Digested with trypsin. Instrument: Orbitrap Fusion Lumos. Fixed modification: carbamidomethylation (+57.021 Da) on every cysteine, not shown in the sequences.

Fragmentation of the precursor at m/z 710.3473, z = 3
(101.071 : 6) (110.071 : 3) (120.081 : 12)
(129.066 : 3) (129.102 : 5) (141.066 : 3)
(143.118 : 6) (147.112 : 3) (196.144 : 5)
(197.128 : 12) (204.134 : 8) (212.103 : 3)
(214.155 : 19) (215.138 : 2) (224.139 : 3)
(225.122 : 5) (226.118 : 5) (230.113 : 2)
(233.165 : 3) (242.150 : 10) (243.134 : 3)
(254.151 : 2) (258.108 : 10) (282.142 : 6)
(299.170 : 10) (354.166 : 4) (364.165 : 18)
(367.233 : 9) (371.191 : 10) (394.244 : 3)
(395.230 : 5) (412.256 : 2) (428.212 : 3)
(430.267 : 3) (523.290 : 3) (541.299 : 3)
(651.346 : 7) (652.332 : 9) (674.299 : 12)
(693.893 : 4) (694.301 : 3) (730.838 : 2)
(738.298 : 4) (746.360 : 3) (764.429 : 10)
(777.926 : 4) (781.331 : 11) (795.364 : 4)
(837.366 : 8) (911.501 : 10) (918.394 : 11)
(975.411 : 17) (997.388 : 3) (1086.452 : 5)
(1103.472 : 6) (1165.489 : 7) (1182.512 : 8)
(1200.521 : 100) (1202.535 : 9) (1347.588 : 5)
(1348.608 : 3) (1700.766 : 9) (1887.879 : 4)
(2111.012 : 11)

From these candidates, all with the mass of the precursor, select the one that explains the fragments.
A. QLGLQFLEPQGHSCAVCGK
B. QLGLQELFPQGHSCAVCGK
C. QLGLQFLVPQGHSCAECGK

B.

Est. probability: 0.99
Identified fragments:
mz,ion
101.071,a1
110.071,imm. H
120.081,imm. F
129.102,y1-H2O
147.112,y1
204.134,y2
214.155,a2
215.138,int EL-CO
224.139,b2-H2O
225.122,b2-NH3
226.118,int PQ
230.113,int QE-CO
242.150,b2
243.134,int EL
258.108,int QE
282.142,b3-NH3
299.170,b3
364.165,y3
371.191,int LQE
394.244,b4-H2O
395.230,b4-NH3
412.256,b4
428.212,int GLQE
523.290,b5-NH3
651.346,b6-H2O
652.332,b6-NH3
674.299,y12^2
694.301,y6
730.838,y13^2
764.429,b7-H2O
781.331,y7
795.364,y14^2
911.501,b8-H2O
918.394,y8
975.411,y9
1086.452,y10-NH3
1103.472,y10
1182.512,y11-H2O
1200.521,y11
1347.588,y12
1887.879,y17